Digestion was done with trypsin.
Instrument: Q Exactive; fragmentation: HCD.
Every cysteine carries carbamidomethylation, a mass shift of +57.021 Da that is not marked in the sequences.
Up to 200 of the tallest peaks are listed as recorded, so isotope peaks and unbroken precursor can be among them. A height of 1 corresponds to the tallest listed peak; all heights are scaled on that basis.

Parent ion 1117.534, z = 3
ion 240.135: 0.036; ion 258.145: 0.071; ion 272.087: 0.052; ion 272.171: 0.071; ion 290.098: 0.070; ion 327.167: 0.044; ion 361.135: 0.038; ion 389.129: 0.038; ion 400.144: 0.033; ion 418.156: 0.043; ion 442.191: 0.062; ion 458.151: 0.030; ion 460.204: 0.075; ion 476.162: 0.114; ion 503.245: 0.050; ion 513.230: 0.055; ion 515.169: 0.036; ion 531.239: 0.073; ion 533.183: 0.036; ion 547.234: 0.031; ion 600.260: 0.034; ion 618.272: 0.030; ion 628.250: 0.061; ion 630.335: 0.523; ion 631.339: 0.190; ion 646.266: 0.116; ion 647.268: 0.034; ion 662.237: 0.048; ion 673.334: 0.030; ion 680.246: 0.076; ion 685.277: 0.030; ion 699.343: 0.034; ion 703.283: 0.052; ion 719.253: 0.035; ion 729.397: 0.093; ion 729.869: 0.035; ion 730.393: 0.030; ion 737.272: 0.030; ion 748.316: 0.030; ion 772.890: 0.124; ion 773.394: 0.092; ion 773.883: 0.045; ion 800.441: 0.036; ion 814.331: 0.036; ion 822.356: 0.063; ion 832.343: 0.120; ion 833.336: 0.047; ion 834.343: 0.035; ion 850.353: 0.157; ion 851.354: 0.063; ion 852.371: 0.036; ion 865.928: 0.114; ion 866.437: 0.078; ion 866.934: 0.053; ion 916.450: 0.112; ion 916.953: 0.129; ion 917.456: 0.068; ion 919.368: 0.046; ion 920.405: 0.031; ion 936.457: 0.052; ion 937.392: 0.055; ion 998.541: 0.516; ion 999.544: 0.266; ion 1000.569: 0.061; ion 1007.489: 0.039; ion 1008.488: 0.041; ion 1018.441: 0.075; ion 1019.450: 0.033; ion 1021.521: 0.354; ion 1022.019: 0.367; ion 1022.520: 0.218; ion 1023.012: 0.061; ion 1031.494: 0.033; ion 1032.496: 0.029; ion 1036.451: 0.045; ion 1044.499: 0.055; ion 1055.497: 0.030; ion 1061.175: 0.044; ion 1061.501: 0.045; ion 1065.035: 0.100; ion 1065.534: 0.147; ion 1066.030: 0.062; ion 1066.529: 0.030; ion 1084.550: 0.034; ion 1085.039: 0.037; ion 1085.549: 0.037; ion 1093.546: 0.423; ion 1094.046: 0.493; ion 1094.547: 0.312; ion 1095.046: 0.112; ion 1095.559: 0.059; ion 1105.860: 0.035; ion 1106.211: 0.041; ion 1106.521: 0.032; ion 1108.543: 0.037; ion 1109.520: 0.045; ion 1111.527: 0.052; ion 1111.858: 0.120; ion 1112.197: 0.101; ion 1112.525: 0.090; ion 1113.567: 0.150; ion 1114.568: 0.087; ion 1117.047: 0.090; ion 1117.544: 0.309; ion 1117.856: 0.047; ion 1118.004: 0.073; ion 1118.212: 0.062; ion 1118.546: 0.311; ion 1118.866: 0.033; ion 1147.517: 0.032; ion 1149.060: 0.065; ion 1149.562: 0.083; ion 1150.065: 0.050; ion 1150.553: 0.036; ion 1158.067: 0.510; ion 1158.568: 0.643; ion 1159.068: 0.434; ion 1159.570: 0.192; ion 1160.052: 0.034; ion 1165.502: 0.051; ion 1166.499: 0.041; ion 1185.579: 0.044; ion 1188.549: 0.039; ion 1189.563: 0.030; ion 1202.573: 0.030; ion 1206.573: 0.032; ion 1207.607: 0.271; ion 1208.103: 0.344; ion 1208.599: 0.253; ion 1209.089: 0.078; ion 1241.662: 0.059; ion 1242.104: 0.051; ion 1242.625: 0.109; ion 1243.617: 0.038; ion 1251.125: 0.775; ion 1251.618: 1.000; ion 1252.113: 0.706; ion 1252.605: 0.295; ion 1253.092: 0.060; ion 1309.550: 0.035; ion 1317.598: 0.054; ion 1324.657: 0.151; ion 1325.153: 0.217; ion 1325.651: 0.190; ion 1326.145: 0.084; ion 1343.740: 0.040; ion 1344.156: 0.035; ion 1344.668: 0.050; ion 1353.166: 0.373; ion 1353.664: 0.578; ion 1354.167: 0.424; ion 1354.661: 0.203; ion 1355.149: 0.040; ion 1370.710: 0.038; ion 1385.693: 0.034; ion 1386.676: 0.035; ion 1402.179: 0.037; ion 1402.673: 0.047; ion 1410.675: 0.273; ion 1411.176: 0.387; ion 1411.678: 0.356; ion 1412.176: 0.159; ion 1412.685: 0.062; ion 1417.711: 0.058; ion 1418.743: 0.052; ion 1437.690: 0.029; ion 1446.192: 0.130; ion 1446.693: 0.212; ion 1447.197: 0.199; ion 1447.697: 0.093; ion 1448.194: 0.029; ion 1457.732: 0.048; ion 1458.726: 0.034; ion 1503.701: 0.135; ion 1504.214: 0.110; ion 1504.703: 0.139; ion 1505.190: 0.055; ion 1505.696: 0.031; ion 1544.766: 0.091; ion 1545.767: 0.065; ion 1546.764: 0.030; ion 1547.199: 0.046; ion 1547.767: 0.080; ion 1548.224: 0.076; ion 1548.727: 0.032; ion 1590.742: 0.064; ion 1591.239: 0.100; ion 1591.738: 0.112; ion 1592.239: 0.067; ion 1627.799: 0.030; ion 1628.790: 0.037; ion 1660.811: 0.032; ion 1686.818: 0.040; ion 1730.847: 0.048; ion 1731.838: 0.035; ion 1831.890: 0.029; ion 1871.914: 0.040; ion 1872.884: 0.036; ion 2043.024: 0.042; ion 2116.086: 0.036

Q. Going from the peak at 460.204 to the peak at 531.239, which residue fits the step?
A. The spacing of 71.035 matches alanine (A), whose residue mass is 71.037.

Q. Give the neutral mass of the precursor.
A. 3349.580 Da, obtained as 3 × (m/z − 1.00728).

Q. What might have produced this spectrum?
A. GISSDADGFSVEGSPLTWSSEKDPTAVPWTAR (prob. 99%)

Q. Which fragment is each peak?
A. 630.335 = y5; 729.397 = y6; 800.441 = y7; 998.541 = y9; 1113.567 = y10; 1241.662 = y11; 1370.710 = y12; 1457.732 = y13; 1544.766 = y14; 772.890 = y14++; 1730.847 = y15; 865.928 = y15++; 1831.890 = y16; 916.450 = y16++; 1021.521 = y18++; 1065.035 = y19++; 1093.546 = y20++; 1158.067 = y21++; 1207.607 = y22++; 1251.125 = y23++; 1324.657 = y24++; 1353.166 = y25++; 1410.675 = y26++; 1446.192 = y27++; 1503.701 = y28++; 1590.742 = y30++; 258.145 = b3; 460.204 = b5; 531.239 = b6; 646.266 = b7; 703.283 = b8; 850.353 = b9; 937.392 = b10; 1036.451 = b11; 1165.502 = b12; 1309.550 = b14; 1084.550 = y20-H2O++; 1149.060 = y21-H2O++; 1242.104 = y23-H2O++; 1344.156 = y25-H2O++; 1437.690 = y27-NH3++; 240.135 = b3-H2O; 327.167 = b4-H2O; 442.191 = b5-H2O; 513.230 = b6-H2O; 628.250 = b7-H2O; 685.277 = b8-H2O; 832.343 = b9-H2O; 919.368 = b10-H2O; 1018.441 = b11-H2O; 503.245 = a6; 618.272 = a7; 1111.527 = parent-H2O+++; 1111.858 = parent-NH3+++; 272.087 = int. SSD-H2O; 290.098 = int. SSD; 361.135 = int. SSDA; 389.129 = int. SDAD; 631.339 = y5 13C; 647.268 = b7 13C; 773.394 = y14++ 13C; 851.354 = b9 13C; 866.437 = y15++ 13C; 866.934 = y15++ 13C2; 916.953 = y16++ 13C; 917.456 = y16++ 13C2; 999.544 = y9 13C; 1019.450 = b11-H2O 13C; 1022.019 = y18++ 13C; 1022.520 = y18++ 13C2; 1065.534 = y19++ 13C; 1066.030 = y19++ 13C2; 1066.529 = y19++ 13C3; 1094.046 = y20++ 13C; 1094.547 = y20++ 13C2; 1095.046 = y20++ 13C3; 1112.197 = parent-NH3+++ 13C; 1112.525 = parent-NH3+++ 13C2; 1114.568 = y10 13C; 1149.562 = y21-H2O++ 13C; 1150.065 = y21-H2O++ 13C2; 1158.568 = y21++ 13C; 1159.068 = y21++ 13C2; 1159.570 = y21++ 13C3; 1166.499 = b12 13C; 1208.103 = y22++ 13C; 1208.599 = y22++ 13C2; 1251.618 = y23++ 13C; 1252.113 = y23++ 13C2; 1252.605 = y23++ 13C3; 1325.153 = y24++ 13C; 1325.651 = y24++ 13C2; 1326.145 = y24++ 13C3; 1344.668 = y25-H2O++ 13C; 1353.664 = y25++ 13C; 1354.167 = y25++ 13C2; 1354.661 = y25++ 13C3; 1411.176 = y26++ 13C; 1411.678 = y26++ 13C2; 1412.176 = y26++ 13C3; 1446.693 = y27++ 13C; 1447.197 = y27++ 13C2; 1447.697 = y27++ 13C3; 1458.726 = y13 13C; 1504.214 = y28++ 13C; 1504.703 = y28++ 13C2; 1545.767 = y14 13C; 1546.764 = y14 13C2; 1591.239 = y30++ 13C; 1591.738 = y30++ 13C2; 1592.239 = y30++ 13C3; 1731.838 = y15 13C

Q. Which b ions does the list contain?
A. b3, b5, b6, b7, b8, b9, b10, b11, b12 and b14.

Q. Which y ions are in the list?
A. y5, y6, y7, y9, y10, y11, y12, y13, y14, y15, y16, y18, y19, y20, y21, y22, y23, y24, y25, y26, y27, y28 and y30.

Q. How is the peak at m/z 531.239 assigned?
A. m/z 531.239 is due to b6, that is, the first 6 residues (GISSDA), charge 1+.